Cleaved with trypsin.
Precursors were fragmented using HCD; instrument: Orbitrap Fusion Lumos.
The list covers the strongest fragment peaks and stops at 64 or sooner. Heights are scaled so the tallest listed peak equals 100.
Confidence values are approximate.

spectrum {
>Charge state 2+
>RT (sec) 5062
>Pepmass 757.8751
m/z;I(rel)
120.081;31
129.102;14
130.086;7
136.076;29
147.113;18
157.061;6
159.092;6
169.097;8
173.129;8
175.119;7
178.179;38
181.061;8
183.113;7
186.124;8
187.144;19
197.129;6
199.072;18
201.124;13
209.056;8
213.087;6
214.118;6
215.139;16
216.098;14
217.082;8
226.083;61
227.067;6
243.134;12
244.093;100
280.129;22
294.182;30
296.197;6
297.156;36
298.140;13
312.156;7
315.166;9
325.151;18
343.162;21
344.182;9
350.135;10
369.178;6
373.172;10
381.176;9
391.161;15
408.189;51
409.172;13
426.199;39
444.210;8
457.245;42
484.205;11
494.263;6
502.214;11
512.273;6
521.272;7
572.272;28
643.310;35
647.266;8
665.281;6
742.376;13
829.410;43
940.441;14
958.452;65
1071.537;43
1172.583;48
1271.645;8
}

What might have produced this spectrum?
ENVTIESVADYFK
How sure: confident, 99%

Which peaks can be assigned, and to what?
147.113: y1, 294.182: y2, 457.245: y3, 572.272: y4, 643.310: y5, 742.376: y6, 829.410: y7, 958.452: y8, 1071.537: y9, 1172.583: y10, 1271.645: y11, 244.093: b2, 343.162: b3, 444.210: b4, 129.102: y1-H2O, 130.086: y1-NH3, 940.441: y8-H2O, 226.083: b2-H2O, 227.067: b2-NH3, 325.151: b3-H2O, 426.199: b4-H2O, 216.098: a2, 315.166: a3, 173.129: internal VT-CO, 183.113: internal VT-H2O, 186.124: internal NV-CO, 187.144: internal TI-CO, 197.129: internal TI-H2O, 199.072: internal ES-H2O, 201.124: internal VT, 214.118: internal NV, 215.139: internal TI, 217.082: internal ES, 243.134: internal IE, 344.182: internal TIE, 350.135: internal ADY, 373.172: internal SVAD, 120.081: Imm-F, 136.076: Imm-Y